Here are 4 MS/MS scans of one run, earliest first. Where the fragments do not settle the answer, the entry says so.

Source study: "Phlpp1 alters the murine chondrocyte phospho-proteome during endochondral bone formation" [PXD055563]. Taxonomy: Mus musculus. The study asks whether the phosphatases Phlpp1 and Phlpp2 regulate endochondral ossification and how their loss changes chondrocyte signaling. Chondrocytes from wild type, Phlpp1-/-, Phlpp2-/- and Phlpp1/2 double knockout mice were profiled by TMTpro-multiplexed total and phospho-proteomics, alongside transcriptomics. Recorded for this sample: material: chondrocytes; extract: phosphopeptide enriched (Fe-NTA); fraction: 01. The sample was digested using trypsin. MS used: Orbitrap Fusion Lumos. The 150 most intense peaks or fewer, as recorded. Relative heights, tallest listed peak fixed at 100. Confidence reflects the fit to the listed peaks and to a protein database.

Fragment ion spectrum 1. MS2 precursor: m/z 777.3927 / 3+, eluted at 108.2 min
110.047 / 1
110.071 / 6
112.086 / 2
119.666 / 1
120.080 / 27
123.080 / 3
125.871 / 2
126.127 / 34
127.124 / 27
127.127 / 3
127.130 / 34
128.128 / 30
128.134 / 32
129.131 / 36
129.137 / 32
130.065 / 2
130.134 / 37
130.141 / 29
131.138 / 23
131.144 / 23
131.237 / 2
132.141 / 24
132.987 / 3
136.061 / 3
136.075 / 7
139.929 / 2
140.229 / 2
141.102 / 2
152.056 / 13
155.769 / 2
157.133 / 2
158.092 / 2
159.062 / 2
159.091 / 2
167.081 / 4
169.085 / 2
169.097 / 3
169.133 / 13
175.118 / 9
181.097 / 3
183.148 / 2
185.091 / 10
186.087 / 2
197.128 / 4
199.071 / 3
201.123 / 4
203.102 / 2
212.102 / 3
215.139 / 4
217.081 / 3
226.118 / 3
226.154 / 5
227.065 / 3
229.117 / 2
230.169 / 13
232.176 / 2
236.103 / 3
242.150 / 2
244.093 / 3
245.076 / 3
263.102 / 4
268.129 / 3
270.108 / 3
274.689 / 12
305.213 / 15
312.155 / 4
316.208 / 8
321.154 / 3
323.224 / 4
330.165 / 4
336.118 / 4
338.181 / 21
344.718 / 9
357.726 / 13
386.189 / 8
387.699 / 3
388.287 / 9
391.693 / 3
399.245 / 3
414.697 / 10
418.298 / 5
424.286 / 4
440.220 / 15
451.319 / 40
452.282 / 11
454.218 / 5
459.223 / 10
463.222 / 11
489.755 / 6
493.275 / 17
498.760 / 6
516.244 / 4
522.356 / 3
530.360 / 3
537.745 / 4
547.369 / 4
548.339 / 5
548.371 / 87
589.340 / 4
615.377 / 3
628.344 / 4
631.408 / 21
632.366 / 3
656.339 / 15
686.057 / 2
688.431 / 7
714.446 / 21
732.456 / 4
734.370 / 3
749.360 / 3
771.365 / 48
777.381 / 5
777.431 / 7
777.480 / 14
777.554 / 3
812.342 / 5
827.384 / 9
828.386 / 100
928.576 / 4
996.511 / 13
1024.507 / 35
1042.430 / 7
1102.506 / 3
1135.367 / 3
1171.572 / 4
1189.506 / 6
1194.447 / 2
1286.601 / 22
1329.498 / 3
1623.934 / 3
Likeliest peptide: [+304.2071]-GMYDGPVFDLTTT[+79.9663]PK[+304.2071]
Match probability: 0.98
Other contenders: none
Calculated mass: 2329.1562 Da | Precursor mass error: +0.0 ppm
Annotation:
mz,ion
451.319,y(1)
548.371,y(2)
274.689,y(2)(2+)
493.275,b(2)
656.339,b(3)
771.365,b(4)
828.386,b(5)
1024.507,b(7)
1171.572,b(8)
1286.601,b(9)
530.360,y(2)-H2O
631.408,y(3)-H3PO4
316.208,y(3)-H3PO4(2+)
732.456,y(4)-H3PO4
628.344,a(3)
996.511,a(7)
169.133,internal-PV-CO
185.091,internal-TT-H2O
197.128,internal-PV
201.123,internal-DL-CO
203.102,internal-TT
215.139,internal-LT
229.117,internal-DL
263.102,internal-FD
270.108,internal-DGP
312.155,internal-DLT-H2O
330.165,internal-DLT
336.118,internal-YDG
459.223,internal-PVFD
120.080,immonium F
136.075,immonium Y
305.213,tag ion
126.127,reporter ion
127.124,reporter ion
127.127,reporter ion
127.130,reporter ion
128.128,reporter ion
128.134,reporter ion
129.131,reporter ion
129.137,reporter ion
130.134,reporter ion
130.141,reporter ion
131.138,reporter ion
131.144,reporter ion
132.141,reporter ion

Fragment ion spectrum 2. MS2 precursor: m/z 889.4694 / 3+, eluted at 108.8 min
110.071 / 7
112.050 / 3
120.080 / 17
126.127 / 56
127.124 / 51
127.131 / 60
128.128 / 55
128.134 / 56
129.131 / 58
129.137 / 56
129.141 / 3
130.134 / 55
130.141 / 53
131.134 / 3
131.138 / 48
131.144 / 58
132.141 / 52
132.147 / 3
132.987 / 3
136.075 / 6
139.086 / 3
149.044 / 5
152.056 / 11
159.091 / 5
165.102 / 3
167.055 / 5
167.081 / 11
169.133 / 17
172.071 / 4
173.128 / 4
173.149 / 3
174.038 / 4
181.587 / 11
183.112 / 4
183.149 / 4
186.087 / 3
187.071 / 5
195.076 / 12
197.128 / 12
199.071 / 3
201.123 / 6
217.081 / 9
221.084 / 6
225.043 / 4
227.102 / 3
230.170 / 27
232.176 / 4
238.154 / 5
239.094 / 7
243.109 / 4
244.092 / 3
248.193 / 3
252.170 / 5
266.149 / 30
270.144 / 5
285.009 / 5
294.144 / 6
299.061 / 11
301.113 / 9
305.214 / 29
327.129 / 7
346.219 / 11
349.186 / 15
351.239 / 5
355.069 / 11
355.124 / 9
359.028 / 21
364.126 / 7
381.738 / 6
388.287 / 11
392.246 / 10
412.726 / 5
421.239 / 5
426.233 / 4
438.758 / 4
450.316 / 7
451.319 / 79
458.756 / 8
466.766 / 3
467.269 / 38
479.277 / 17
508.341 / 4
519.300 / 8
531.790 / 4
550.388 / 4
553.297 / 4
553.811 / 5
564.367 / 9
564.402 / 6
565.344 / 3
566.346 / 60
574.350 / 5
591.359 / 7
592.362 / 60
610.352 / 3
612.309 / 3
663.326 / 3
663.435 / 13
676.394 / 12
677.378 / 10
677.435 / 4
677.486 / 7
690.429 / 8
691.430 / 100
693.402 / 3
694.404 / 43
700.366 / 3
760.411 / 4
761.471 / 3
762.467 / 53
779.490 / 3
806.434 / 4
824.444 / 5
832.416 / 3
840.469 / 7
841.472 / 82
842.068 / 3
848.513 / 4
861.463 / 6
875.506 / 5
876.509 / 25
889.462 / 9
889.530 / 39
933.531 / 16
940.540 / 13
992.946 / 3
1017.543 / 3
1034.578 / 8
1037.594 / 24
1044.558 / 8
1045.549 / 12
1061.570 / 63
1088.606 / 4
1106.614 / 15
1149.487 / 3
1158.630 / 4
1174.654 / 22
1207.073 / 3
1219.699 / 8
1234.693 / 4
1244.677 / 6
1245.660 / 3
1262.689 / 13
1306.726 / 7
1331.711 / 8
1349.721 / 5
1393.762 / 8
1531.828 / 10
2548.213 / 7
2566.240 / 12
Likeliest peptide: [+304.2071]-SSLVANGELSSLS[+79.9663]PVFQDK[+304.2071]
Match probability: 0.99
Other contenders: none
Calculated mass: 2665.3861 Da | Precursor mass error: +0.1 ppm | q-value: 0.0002
Annotation:
mz,ion
451.319,y(1)
566.346,y(2)
694.404,y(3)
841.472,y(4)
421.239,y(4)(2+)
940.540,y(5)
1037.594,y(6)
519.300,y(6)(2+)
392.246,b(1)
479.277,b(2)
592.362,b(3)
691.430,b(4)
762.467,b(5)
876.509,b(6)
933.531,b(7)
1262.689,b(10)
1349.721,b(11)
676.394,y(3)-H2O
677.378,y(3)-NH3
824.444,y(4)-NH3
412.726,y(4)-NH3(2+)
1106.614,y(7)-H3PO4
553.811,y(7)-H3PO4(2+)
1219.699,y(8)-H3PO4
610.352,y(8)-H3PO4(2+)
1306.726,y(9)-H3PO4
1393.762,y(10)-H3PO4
574.350,b(3)-H2O
1044.558,b(8)-H2O
1045.549,b(8)-NH3
1158.630,b(9)-NH3
1244.677,b(10)-H2O
1245.660,b(10)-NH3
1331.711,b(11)-H2O
1531.828,b(13)-H3PO4
564.367,a(3)
663.435,a(4)
848.513,a(6)
1234.693,a(10)
889.462,parent(3+)
169.133,internal-PV-CO
172.071,internal-NG
173.128,internal-SL-CO
183.112,internal-SL-H2O
186.087,internal-AN
187.071,internal-GE
197.128,internal-PV
201.123,internal-SL
243.109,internal-ANG
244.092,internal-QD
301.113,internal-NGE
364.126,internal-S[+79.9663]PV
120.080,immonium F
305.214,tag ion
126.127,reporter ion
127.124,reporter ion
127.131,reporter ion
128.128,reporter ion
128.134,reporter ion
129.131,reporter ion
129.137,reporter ion
129.141,reporter ion
130.134,reporter ion
130.141,reporter ion
131.134,reporter ion
131.138,reporter ion
131.144,reporter ion
132.141,reporter ion
132.147,reporter ion

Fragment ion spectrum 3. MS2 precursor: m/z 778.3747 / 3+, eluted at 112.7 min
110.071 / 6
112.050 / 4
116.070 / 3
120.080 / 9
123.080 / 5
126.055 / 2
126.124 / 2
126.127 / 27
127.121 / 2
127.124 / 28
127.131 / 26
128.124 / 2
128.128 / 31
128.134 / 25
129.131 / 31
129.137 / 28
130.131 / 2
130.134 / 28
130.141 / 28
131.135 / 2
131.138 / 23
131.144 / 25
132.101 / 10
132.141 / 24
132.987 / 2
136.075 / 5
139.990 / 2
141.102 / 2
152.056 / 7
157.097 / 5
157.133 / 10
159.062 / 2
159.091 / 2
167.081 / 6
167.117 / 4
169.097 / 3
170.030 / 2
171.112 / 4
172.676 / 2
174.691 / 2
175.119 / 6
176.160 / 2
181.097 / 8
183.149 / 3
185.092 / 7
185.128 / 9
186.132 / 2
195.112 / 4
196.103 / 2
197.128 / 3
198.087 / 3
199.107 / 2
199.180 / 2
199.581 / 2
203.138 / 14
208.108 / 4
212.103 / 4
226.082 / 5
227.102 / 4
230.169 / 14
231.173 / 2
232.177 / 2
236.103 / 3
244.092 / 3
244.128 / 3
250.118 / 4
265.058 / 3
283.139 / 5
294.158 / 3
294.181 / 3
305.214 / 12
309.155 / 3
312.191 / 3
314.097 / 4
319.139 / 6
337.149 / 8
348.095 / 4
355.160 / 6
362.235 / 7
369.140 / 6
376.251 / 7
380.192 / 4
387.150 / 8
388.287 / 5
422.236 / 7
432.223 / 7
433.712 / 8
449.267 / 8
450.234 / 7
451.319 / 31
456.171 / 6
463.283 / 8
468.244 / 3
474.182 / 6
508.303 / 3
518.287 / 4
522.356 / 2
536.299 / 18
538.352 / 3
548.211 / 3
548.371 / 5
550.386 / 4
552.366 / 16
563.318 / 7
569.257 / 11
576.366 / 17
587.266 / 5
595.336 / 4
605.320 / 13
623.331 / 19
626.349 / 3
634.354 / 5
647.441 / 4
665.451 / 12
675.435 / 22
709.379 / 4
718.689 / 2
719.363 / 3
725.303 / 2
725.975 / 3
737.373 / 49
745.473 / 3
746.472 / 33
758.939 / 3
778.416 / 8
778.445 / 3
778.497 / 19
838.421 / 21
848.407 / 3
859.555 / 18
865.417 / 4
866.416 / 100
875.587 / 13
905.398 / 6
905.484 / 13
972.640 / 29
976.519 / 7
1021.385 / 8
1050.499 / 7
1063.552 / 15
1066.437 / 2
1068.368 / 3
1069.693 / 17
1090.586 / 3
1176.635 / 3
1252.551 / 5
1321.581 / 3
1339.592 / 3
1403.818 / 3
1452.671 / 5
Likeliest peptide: [+304.2071]-GSSSNEPSSDSLSS[+79.9663]PTLLAL
Match probability: 0.75
Other contenders: [+304.2071]-GSSSNEPSSDSLS[+79.9663]SPTLLAL, probability 0.10; [+304.2071]-GSSSNEPSSDSLSSPT[+79.9663]LLAL, probability 0.10
These differ only in where the modification sits.
Annotation (best match):
mz,ion
203.138,y(2)
362.235,b(1)
449.267,b(2)
536.299,b(3)
623.331,b(4)
737.373,b(5)
866.416,b(6)
1050.499,b(8)
1252.551,b(10)
1339.592,b(11)
1452.671,b(12)
185.128,y(2)-H2O
518.287,b(3)-H2O
605.320,b(4)-H2O
719.363,b(5)-H2O
848.407,b(6)-H2O
1321.581,b(11)-H2O
508.303,a(3)
595.336,a(4)
709.379,a(5)
838.421,a(6)
294.181,internal-PTL-H2O
312.191,internal-PTL
387.150,internal-PSSD
474.182,internal-PSSDS
587.266,internal-PSSDSL
305.214,tag ion
126.124,reporter ion
126.127,reporter ion
127.121,reporter ion
127.124,reporter ion
127.131,reporter ion
128.124,reporter ion
128.128,reporter ion
128.134,reporter ion
129.131,reporter ion
129.137,reporter ion
130.131,reporter ion
130.134,reporter ion
130.141,reporter ion
131.135,reporter ion
131.138,reporter ion
131.144,reporter ion
132.141,reporter ion
186.132,y(2)-H2O 13C

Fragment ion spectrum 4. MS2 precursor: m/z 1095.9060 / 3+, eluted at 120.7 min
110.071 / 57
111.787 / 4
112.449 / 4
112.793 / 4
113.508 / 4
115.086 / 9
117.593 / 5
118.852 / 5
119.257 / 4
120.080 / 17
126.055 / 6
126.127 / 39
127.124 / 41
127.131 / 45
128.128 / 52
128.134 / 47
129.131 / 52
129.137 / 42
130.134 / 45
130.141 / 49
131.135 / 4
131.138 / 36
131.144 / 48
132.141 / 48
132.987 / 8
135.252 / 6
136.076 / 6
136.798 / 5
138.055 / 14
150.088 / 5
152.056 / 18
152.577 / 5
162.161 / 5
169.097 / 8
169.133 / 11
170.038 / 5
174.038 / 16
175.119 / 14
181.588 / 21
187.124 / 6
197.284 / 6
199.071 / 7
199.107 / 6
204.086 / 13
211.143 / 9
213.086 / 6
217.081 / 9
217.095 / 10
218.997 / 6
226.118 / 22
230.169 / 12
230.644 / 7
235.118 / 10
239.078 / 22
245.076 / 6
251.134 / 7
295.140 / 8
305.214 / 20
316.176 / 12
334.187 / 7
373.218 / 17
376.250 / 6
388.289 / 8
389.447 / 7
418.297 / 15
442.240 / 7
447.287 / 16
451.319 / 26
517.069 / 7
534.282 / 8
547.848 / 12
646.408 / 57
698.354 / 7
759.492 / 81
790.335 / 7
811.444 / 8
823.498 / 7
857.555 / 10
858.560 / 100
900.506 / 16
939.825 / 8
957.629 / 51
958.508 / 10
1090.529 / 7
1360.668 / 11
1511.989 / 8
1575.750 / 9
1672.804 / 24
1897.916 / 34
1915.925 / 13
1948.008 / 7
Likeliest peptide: [+304.2071]-LLDLVVHPVPQPSQC[+57.0215]LEFIQQS[+79.9663]PTR
Match probability: 0.99
Other contenders: none
Calculated mass: 3284.6953 Da | Precursor mass error: +0.3 ppm
Annotation:
mz,ion
175.119,y(1)
373.218,y(3)
418.297,b(1)
646.408,b(3)
759.492,b(4)
858.560,b(5)
957.629,b(6)
547.848,b(7)(2+)
442.240,y(4)-H3PO4
698.354,y(6)-H3PO4
811.444,y(7)-H3PO4
958.508,y(8)-H3PO4
1360.668,y(11)-H3PO4
1575.750,y(13)-H3PO4
1672.804,y(14)-H3PO4
1897.916,y(16)-H3PO4
199.107,internal-PT
226.118,internal-PQ
235.118,internal-HP
334.187,internal-VHP
110.071,immonium H
120.080,immonium F
305.214,tag ion
126.127,reporter ion
127.124,reporter ion
127.131,reporter ion
128.128,reporter ion
128.134,reporter ion
129.131,reporter ion
129.137,reporter ion
130.134,reporter ion
130.141,reporter ion
131.135,reporter ion
131.138,reporter ion
131.144,reporter ion
132.141,reporter ion